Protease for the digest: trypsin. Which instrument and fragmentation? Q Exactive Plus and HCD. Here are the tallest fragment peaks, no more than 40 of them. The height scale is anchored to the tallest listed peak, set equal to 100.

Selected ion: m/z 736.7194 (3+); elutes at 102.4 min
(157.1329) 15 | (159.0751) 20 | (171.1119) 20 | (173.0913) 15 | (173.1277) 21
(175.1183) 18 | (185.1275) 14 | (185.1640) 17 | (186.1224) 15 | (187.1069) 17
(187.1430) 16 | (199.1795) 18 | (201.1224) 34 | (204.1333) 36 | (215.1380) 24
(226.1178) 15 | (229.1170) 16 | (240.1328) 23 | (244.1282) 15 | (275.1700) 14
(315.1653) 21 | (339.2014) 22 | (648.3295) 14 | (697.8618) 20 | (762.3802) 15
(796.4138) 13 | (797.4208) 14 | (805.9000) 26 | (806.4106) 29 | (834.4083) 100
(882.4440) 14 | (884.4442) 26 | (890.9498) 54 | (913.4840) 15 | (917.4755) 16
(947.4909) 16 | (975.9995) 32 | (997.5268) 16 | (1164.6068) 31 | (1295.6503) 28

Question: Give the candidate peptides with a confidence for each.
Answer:
1. ASVGLLGSEVMGNLRAYNTAGK	0.99

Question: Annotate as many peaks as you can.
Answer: 204.13 y2; 275.17 y3; 1164.61 y11; 1295.65 y12; 648.33 y12++; 697.86 y13++; 762.38 y14++; 805.90 y15++; 834.41 y16++; 890.95 y17++; 947.49 y18++; 976.00 y19++; 159.08 b2; 315.17 b4; 186.12 y2-H2O; 187.11 y2-NH3; 882.44 y17-NH3++; 240.13 b3-H2O; 796.41 b9-H2O; 171.11 int. GL; 173.09 int. TA; 201.12 int. EV-CO; 226.12 int. SVG-H2O; 229.12 int. EV; 244.13 int. SVG; 797.42 b9-H2O 13C